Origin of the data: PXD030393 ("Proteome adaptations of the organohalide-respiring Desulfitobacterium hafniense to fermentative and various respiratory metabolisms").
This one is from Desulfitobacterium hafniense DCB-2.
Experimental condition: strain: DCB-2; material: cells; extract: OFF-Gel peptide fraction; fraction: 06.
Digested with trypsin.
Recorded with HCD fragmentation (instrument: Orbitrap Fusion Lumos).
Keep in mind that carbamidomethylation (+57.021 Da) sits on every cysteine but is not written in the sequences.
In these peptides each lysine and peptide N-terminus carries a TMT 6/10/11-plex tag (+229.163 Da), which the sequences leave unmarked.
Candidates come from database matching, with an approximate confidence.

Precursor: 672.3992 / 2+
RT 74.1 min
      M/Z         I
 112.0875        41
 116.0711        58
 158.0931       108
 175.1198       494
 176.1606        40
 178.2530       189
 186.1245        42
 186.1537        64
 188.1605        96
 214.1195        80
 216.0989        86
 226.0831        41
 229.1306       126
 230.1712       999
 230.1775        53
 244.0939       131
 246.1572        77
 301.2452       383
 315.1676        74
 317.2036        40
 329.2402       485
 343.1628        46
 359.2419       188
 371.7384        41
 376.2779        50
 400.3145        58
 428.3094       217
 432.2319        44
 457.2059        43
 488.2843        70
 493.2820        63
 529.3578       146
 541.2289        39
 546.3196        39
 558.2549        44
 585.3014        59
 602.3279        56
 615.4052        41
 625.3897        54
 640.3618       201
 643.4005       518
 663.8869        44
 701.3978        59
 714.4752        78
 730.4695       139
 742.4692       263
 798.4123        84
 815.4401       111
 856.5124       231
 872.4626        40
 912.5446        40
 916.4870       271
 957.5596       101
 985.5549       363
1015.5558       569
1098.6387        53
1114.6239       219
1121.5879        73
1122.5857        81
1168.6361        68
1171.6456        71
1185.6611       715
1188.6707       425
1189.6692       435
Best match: VVTNVNEIAR - confident
Modified residues: only the fixed ones | Formula: C55[13C]4H103N16[15N]O18 | Calculated monoisotopic mass: 1342.7772 Da | Mass error: +5.0 ppm | Matched intensity: 67% | Cleavages seen: 9 of 9 | Protein's organism: Desulfitobacterium hafniense | Order taken from the database: none
Fragment ions: 175.1198 y1, 246.1572 y2, 359.2419 y3, 488.2843 y4, 602.3279 y5, 701.3978 y6, 815.4401 y7, 916.4870 y8, 1015.5558 y9, 329.2402 b1, 428.3094 b2, 529.3578 b3, 643.4005 b4, 742.4692 b5, 856.5124 b6, 985.5549 b7, 1098.6387 b8, 158.0931 y1-17, 229.1306 y2-17, 585.3014 y5-17, 798.4123 y7-17, 625.3897 b4-18, 301.2452 a1, 400.3145 a2, 615.4052 a4, 714.4752 a5, 957.5596 a7, 663.8869 precursor-17^2, 186.1245 internal NV-28, 214.1195 internal NV, 216.0989 internal TN, 226.0831 internal NE-18, 244.0939 internal NE, 315.1676 internal VTN, 343.1628 internal VNE, 457.2059 internal NVNE, 112.0875 immonium R-17, 230.1712 whole tag